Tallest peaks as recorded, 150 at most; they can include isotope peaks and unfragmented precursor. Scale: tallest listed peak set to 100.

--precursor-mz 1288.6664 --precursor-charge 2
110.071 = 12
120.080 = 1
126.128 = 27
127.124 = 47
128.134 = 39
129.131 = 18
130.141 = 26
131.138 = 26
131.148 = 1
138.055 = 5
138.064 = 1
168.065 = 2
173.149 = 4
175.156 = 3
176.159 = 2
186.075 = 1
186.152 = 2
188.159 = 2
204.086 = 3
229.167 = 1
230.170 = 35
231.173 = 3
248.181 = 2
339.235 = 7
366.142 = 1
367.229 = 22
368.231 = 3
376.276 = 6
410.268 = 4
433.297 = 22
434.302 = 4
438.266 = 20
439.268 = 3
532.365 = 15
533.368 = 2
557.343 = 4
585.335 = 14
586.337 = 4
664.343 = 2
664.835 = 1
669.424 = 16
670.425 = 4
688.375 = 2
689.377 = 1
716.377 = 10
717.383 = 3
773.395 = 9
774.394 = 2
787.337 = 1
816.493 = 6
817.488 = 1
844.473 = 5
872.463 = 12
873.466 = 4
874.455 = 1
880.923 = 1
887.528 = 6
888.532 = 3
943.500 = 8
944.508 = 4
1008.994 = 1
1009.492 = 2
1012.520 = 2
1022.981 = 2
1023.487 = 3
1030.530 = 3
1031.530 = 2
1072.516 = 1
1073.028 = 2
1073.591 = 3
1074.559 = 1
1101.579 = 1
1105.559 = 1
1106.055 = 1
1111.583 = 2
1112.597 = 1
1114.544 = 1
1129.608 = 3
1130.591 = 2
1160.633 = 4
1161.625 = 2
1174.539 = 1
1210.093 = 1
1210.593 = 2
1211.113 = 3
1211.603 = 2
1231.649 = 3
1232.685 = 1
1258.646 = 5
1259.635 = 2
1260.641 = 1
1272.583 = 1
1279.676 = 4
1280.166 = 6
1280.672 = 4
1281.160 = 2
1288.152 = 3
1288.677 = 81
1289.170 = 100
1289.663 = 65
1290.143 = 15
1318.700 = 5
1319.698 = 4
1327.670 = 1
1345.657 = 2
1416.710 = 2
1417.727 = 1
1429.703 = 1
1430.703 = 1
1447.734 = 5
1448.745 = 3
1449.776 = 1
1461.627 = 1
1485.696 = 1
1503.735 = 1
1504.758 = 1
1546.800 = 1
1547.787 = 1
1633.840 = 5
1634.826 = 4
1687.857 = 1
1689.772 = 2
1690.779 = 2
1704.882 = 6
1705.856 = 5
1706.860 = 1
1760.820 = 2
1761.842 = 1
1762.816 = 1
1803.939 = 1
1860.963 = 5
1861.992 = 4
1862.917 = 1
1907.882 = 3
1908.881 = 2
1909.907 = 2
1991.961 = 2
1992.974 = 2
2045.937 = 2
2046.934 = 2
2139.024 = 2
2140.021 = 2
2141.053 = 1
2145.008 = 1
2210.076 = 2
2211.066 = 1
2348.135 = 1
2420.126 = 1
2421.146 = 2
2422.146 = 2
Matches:
#1 [TMT6plex]-HAFMGVASVESASGEAFHVGK[TMT6plex] (secure, 99%)
Theoretical neutral mass: 2575.3259 Da
Share of listed intensity explained: 59%
Organism: Canis lupus
Precursor neutral mass: 2575.318 Da
Residues the ladder does not order: G14-E15
Labelled peaks: 110.071: imm(H), 120.080: imm(F), 126.128: reporter ion, 127.124: reporter ion, 128.134: reporter ion, 129.131: reporter ion, 130.141: reporter ion, 131.138: reporter ion, 131.148: reporter ion, 230.170: tag ion, 231.173: tag ion iso1, 339.235: a1, 367.229: b1, 368.231: b1 iso1, 376.276: y1, 410.268: a2, 433.297: y2, 434.302: y2 iso1, 438.266: b2, 439.268: b2 iso1, 532.365: y3, 533.368: y3 iso1, 557.343: a3, 585.335: b3, 586.337: b3 iso1, 664.343: b11-H2O^2+, 669.424: y4, 670.425: y4 iso1, 688.375: a4, 689.377: a4 iso1, 716.377: b4, 717.383: b4 iso1, 773.395: b5, 774.394: b5 iso1, 816.493: y5, 844.473: a6, 872.463: b6, 873.466: b6 iso1, 880.923: b16^2+, 887.528: y6, 888.532: y6 iso1, 943.500: b7, 944.508: b7 iso1, 1012.520: b8-H2O, 1022.981: b18^2+, 1023.487: b18^2+ iso1, 1030.530: b8, 1031.530: b8 iso1, 1072.516: b19^2+, 1073.591: y8, 1105.559: y20^2+, 1106.055: y20^2+ iso1, 1111.583: b9-H2O, 1129.608: b9, 1160.633: y9, 1231.649: y10, 1258.646: b10, 1279.676: parent-H2O^2+, 1280.166: parent-H2O^2+ iso1, 1280.672: parent-H2O^2+ iso2, 1318.700: y11, 1319.698: y11 iso1, 1327.670: b11-H2O, 1345.657: b11, 1416.710: b12, 1447.734: y12, 1448.745: y12 iso1, 1503.735: b13, 1546.800: y13, 1633.840: y14, 1687.857: y15-NH3, 1704.882: y15, 1760.820: b16, 1803.939: y16, 1860.963: y17

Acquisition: organism=Canis lupus. Experimental condition: material: serum. Digestion enzyme: trypsin. What were the spectra measured on? Q Exactive.